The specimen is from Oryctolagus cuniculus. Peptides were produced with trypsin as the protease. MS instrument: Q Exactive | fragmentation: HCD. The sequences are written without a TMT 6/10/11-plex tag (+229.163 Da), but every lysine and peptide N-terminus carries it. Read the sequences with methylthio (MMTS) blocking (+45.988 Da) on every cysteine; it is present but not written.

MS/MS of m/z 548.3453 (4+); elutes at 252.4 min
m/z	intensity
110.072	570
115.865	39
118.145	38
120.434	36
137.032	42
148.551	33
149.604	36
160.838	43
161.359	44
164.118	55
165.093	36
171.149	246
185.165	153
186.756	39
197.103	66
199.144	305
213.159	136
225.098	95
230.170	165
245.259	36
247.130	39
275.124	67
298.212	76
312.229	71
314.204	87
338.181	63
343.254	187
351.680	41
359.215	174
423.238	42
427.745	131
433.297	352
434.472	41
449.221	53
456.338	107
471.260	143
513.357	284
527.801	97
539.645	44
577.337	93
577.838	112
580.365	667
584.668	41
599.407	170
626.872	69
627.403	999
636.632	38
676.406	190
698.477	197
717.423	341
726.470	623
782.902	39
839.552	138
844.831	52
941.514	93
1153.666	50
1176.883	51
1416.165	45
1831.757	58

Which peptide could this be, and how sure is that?
- LLGNVLVVVLSHHFGK - 0.99

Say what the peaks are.
433.297 = y2, 580.365 = y3, 717.423 = y4, 359.215 = y4++, 427.745 = y5++, 941.514 = y6, 471.260 = y6++, 527.801 = y7++, 1153.666 = y8, 577.337 = y8++, 626.872 = y9++, 676.406 = y10++, 343.254 = b1, 456.338 = b2, 513.357 = b3, 627.403 = b4, 726.470 = b5, 839.552 = b6, 599.407 = a4, 698.477 = a5, 171.149 = internal-VV-CO, 185.165 = internal-VL-CO, 197.103 = internal-SH-CO, 199.144 = internal-VV, 213.159 = internal-VL, 225.098 = internal-SH, 247.130 = internal-HH-CO, 275.124 = internal-HH, 298.212 = internal-VVV, 312.229 = internal-VLV, 338.181 = internal-LSH, 110.072 = imm(H), 230.170 = cleaved tag, 577.838 = y8++ iso1

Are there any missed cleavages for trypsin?
Count: 0.

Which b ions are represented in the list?
b1, b2, b3, b4, b5 and b6.